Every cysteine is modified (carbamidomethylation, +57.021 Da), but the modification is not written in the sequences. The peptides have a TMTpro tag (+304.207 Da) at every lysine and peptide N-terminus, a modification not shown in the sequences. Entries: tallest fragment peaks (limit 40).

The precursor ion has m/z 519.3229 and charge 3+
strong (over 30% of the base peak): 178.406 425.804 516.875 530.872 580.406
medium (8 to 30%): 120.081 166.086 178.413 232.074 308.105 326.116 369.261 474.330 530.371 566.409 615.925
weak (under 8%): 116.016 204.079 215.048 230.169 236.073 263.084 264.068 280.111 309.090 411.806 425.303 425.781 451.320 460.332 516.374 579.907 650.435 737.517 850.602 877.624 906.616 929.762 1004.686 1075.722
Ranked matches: {"KLPIVACF": "near certain"}
Calculated mass: 1554.9453 Da
Precursor error: +1.0 ppm
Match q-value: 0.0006
Precursor neutral mass: 1554.947 Da
Peptide ends: one end was not made by the enzyme
Residues the ladder does not order: none
Matched peaks: 120.081 is immonium F; 166.086 is y1; 204.079 is internal-AC-CO; 232.074 is internal-AC; 308.105 is y2-H2O; 326.116 is y2; 369.261 is b1 2+; 425.804 is b2 2+; 474.330 is b3 2+; 530.872 is b4 2+; 580.406 is b5 2+; 615.925 is b6 2+; 737.517 is b1; 850.602 is b2

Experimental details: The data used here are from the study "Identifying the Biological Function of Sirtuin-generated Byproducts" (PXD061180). The sample is from Homo sapiens. Sample conditions: strain: HCT116; material: cell lysate; extract: soluble fraction after 48-58 °C heat gradient; multiplexed treatments: water control, O-acetyl-ADP-ribose, ADP-ribose, nicotinamide, NAD, AMP (1 mM each). The protein sample was treated with trypsin for digestion. The instrument in this experiment was Orbitrap Fusion Lumos; ions were fragmented by HCD.